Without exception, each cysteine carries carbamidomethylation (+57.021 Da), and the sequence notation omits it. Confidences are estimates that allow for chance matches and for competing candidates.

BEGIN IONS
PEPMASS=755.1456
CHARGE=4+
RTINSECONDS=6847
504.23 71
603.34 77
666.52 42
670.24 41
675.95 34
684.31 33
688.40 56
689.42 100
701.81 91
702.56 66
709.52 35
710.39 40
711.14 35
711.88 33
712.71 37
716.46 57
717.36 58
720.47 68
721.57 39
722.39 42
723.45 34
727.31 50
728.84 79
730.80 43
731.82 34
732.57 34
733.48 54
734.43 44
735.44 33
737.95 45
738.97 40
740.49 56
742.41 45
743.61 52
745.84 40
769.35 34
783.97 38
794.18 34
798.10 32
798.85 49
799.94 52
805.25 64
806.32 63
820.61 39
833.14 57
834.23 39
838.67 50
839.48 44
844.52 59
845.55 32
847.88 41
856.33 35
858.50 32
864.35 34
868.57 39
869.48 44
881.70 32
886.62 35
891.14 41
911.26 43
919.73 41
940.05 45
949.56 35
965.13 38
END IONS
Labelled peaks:
mz,ion
504.23,y4
603.34,y5 +V
716.46,y6 +L
844.52,y7 +Q
891.14,y16(2+)
711.88,b14(2+)
949.56,b19(2+)
845.55,y7 isotope
Proposed sequence: VVHAVEVALATFNAESN(+0.98)GSYLQLVEISR
Reliability: likely
Close rivals: VVHAVEVALATFN(+0.98)AESNGSYLQLVEISR (unlikely)
These differ only in where the modification sits.
Precursor neutral mass: 3016.553 Da

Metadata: Sample: Mus musculus. Sample conditions: material: pulmonary artery smooth muscle cells; genotype: BMPR2 mutant, PERK conditional knockout; treatment: hypoxia. Digest: trypsin. Source instrument: Orbitrap Fusion ETD. Fragments were measured at unit resolution, so match them within 0.5 m/z.